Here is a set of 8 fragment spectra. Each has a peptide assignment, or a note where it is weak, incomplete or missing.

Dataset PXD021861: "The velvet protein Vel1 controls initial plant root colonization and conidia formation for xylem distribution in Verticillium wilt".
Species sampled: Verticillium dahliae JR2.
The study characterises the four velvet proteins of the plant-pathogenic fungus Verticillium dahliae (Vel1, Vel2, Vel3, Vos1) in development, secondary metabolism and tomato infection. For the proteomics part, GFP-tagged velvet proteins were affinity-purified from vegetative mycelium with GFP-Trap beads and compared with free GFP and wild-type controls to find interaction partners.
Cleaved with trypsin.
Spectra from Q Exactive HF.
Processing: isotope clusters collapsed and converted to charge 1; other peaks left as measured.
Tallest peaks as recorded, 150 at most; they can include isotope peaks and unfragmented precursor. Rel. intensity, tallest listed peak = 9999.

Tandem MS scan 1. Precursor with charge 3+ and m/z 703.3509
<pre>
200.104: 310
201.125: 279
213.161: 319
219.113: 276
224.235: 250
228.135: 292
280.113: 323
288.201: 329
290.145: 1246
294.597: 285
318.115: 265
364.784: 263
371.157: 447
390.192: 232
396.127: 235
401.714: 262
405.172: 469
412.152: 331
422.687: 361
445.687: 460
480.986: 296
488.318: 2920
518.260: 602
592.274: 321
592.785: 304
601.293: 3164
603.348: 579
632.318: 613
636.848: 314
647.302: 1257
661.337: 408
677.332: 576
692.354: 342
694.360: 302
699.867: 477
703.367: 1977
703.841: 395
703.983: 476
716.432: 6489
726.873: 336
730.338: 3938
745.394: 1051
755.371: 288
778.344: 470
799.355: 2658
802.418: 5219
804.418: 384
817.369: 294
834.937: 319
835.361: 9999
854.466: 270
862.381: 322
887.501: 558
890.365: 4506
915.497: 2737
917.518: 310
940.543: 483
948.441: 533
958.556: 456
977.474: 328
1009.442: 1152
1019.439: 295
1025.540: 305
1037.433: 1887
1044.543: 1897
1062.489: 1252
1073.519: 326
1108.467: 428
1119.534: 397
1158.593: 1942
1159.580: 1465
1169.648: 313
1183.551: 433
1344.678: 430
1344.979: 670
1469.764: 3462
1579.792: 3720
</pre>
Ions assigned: 228.135 internal GGL | 290.145 y2 | 401.714 b8^2 | 405.172 y3 | 518.260 y4 | 632.318 b6 | 647.302 y5 | 745.394 b7 | 778.344 y6 | 802.418 b8 | 835.361 y7 | 915.497 b9 | 948.441 y8 | 1044.543 b10 | 1062.489 y9 | 1158.593 b11
Suggested sequence: RPYTGGLGLENIGMELDDR at M+2
Chance of being right: 0.99
Modified residues: none; Calculated mass: 2105.0212 Da

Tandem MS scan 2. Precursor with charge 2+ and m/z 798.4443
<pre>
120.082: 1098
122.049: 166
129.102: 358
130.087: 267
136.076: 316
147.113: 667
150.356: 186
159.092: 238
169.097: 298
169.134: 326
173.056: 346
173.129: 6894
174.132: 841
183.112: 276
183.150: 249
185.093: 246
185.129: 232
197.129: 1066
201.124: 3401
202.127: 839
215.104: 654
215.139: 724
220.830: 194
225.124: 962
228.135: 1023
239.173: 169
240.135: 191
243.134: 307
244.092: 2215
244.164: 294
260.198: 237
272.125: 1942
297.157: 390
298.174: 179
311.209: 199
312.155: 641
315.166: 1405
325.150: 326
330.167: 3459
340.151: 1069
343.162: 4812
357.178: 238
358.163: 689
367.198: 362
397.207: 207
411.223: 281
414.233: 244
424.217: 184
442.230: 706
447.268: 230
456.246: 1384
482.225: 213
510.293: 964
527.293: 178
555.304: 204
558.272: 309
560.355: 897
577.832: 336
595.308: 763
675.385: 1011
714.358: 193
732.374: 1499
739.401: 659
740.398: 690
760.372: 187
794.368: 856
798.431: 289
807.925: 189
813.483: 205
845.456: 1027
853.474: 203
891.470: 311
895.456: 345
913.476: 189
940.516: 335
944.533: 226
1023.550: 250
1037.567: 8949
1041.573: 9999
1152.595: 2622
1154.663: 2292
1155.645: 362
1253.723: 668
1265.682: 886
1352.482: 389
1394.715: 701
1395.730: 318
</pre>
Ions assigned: 129.102 y1-H2O | 130.087 y1-NH3 | 136.076 imm. Y | 147.113 y1 | 215.104 b2 | 228.135 internal GAV | 244.092 internal DGA | 272.125 b3 | 315.166 a4 | 325.150 b4-H2O | 343.162 b4 | 367.198 y3 | 414.233 a5 | 424.217 b5-H2O | 442.230 b5 | 482.225 y4 | 560.355 internal PVLHL | 577.832 y10^2 | 595.308 y5 | 675.385 internal PVLHLN(deam) | 732.374 y6 | 740.398 y14-NH3^2 | 845.456 y7 | 944.533 y8 | 1041.573 y9 | 1154.663 y10 | 1253.723 y11
Suggested sequence: VDGAVLPVLHLN(deam)GYK
Chance of being right: 0.98
Modified residues: deamidation on N12; Calculated mass: 1594.8719 Da

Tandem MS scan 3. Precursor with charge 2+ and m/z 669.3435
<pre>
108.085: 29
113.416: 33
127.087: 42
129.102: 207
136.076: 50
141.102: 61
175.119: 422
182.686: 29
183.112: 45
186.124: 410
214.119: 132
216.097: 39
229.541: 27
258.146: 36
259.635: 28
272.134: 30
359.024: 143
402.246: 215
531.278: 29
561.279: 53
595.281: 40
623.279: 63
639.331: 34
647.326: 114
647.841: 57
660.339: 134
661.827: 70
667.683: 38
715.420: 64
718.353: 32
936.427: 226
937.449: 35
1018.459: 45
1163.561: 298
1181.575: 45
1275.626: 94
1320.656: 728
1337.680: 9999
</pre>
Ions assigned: 175.119 y1 | 216.097 b2 | 272.134 y2-NH3 | 402.246 y3 | 531.278 y4 | 595.281 a5 | 623.279 b5 | 660.339 precursor-H2O^2 | 715.420 y6 | 718.353 b6-H2O | 936.427 b8 | 1163.561 b10 | 1337.680 precursor
Suggested sequence: NTKQEIAEINR, carrying a sodium ion in place of a proton (+21.982 Da) at an undetermined site
Chance of being right: 0.40
Competing matches: another sequence or form, probability 0.60

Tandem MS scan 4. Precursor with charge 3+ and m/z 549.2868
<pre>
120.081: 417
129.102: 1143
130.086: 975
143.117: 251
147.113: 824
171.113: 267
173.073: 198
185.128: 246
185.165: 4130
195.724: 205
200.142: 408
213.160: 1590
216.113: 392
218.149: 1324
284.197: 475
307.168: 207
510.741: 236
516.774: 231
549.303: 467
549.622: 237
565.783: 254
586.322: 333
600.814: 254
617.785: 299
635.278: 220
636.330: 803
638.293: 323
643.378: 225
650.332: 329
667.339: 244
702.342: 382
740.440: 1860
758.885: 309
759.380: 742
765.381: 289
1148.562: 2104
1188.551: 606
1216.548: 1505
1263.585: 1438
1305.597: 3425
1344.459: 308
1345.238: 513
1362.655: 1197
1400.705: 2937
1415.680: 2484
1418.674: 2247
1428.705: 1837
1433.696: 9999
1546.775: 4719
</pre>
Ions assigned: 129.102 y1-H2O | 130.086 y1-NH3 | 143.117 internal AV-CO | 147.113 y1 | 171.113 internal AV | 185.128 internal LA | 185.165 a2 | 213.160 b2 | 218.149 y2 | 284.197 b3 | 586.322 y6 | 765.381 y15-NH3^2 | 1263.585 y12 | 1362.655 y13 | 1400.705 a14 | 1415.680 y14-H2O | 1428.705 b14 | 1433.696 y14 | 1546.775 y15
Suggested sequence: VLAVDLLNPSPAAEAK with a calcium ion in place of two protons (+37.947 Da) (unlocalised)
Chance of being right: 0.40
Competing matches: another sequence or form, probability 0.60

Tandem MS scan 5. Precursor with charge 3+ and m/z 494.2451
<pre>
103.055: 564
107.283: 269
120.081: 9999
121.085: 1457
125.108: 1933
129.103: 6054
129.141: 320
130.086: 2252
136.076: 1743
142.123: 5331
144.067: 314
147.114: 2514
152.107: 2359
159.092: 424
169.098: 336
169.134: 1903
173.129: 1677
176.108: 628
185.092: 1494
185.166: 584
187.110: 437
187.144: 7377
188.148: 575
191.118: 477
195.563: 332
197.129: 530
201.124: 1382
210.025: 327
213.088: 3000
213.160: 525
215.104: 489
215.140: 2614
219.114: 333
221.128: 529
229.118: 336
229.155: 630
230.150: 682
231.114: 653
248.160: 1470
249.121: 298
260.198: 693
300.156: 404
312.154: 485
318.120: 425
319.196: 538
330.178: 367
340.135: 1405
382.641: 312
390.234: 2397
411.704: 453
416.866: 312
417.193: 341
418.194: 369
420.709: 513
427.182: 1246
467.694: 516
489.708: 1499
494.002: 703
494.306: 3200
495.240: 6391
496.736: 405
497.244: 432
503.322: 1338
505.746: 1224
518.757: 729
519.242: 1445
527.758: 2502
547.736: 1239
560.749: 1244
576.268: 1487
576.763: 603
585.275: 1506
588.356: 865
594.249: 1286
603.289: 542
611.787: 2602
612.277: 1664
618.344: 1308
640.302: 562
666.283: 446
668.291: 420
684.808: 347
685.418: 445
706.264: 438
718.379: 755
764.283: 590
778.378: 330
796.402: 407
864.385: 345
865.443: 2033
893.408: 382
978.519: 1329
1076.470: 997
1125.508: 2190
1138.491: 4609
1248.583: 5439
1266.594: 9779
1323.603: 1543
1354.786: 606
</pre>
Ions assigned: 129.103 y1-H2O | 130.086 y1-NH3 | 147.114 y1 | 187.110 y4-NH3^2 | 187.144 a2 | 188.148 a2 13C | 197.129 b2-H2O | 215.140 b2 | 230.150 y2-H2O | 248.160 y2 | 300.156 internal ALD | 312.154 internal PDV | 319.196 y3 | 390.234 y4 | 503.322 y5 | 518.757 y10-H2O^2 | 519.242 y10-NH3^2 | 527.758 y10^2 | 576.268 y11-H2O^2 | 585.275 y11^2 | 618.344 y6 | 1248.583 y12-H2O | 1266.594 y12
Suggested sequence: LTPDVDALDIAATK and a calcium ion in place of two protons (+37.947 Da), position not fixed by the fragments
Chance of being right: 0.90

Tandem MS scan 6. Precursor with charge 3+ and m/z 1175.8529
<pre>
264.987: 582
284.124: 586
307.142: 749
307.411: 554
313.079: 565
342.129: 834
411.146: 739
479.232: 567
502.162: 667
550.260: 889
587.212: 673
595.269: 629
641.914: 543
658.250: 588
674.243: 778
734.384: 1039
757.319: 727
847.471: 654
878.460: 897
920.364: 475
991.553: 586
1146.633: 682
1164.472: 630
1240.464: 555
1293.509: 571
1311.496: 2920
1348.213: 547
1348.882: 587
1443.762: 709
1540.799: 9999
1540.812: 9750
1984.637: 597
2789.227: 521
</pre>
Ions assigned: 284.124 b3 | 307.142 y2 | 342.129 internal PED | 479.232 y4 | 502.162 internal PEDC(cam) | 550.260 y5 | 587.212 internal PDAMGD | 595.269 internal PPEAAE | 658.250 b7 | 674.243 internal PEDC(cam)AT | 734.384 y7 | 757.319 b8 | 847.471 y8 | 920.364 b9 | 1146.633 y11 | 1164.472 b11 | 1293.509 b12-H2O | 1311.496 b12 | 1443.762 y14 | 1540.799 y15
Suggested sequence: APDAMGDVYEDFPEDC(cam)ATPPEAAEVLAIATAC(cam)K at M+1
Chance of being right: 0.90
Modified residues: carbamidomethylation on C16 and carbamidomethylation on C32; Calculated mass: 3523.5469 Da

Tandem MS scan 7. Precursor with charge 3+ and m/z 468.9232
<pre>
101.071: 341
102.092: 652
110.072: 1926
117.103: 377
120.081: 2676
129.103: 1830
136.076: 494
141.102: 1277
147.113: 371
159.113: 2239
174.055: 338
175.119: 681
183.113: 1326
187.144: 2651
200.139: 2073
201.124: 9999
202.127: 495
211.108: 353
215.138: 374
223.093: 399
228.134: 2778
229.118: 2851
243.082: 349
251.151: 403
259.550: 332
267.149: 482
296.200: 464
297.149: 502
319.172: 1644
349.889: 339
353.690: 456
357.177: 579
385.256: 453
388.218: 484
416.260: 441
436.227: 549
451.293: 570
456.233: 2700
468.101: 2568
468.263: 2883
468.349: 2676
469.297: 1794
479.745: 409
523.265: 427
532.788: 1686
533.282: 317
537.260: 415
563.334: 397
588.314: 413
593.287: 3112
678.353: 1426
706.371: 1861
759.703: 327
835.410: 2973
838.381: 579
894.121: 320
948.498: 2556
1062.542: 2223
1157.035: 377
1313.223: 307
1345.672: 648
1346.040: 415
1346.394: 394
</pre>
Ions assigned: 110.072 imm. H | 175.119 y1 | 200.139 internal IN-CO | 201.124 a2 | 202.127 a2 13C | 211.108 b2-H2O | 228.134 internal IN | 229.118 b2 | 251.151 internal IH | 297.149 y5^2 | 319.172 y3 | 353.690 y6^2 | 357.177 internal NIE | 456.233 y4 | 523.265 y9-NH3^2 | 588.314 y10^2 | 593.287 y5 | 706.371 y6 | 835.410 y7 | 1062.542 y9
Suggested sequence: DLINIEIHHGSR at M+1
Chance of being right: 0.90
Modified residues: none; Calculated mass: 1402.7317 Da

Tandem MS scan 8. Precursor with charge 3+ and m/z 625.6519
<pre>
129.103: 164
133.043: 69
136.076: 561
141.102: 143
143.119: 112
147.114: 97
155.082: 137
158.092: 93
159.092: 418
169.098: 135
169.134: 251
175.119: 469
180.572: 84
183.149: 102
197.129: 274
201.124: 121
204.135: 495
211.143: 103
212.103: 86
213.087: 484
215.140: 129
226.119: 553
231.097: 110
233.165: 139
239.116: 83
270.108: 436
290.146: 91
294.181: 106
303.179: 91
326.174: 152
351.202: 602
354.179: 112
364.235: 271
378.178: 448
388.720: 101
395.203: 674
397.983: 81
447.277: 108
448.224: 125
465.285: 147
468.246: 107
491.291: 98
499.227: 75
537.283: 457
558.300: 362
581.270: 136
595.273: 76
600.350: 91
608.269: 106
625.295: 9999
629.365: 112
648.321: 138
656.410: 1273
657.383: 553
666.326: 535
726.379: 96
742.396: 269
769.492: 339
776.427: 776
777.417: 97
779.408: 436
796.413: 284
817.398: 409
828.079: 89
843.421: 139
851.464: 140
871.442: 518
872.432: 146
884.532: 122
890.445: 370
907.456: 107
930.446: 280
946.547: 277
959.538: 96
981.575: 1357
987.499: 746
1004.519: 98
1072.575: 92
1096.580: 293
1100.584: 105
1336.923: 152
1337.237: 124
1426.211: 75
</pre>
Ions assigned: 136.076 imm. Y | 159.092 imm. W | 204.135 y1 | 351.202 y2 | 364.235 b3 | 447.277 b4-H2O | 465.285 b4 | 468.246 internal EPQI | 537.283 y3 | 648.321 y4-H2O | 666.326 y4 | 742.396 b6 | 779.408 y5 | 871.442 b7 | 872.432 y13-H2O^2 | 890.445 y6-NH3 | 907.456 y6 | 987.499 y7-NH3 | 1004.519 y7
Suggested sequence: LLHTYNEPQIEWFK(cam)
Chance of being right: 0.65
Competing matches: another sequence or form, probability 0.35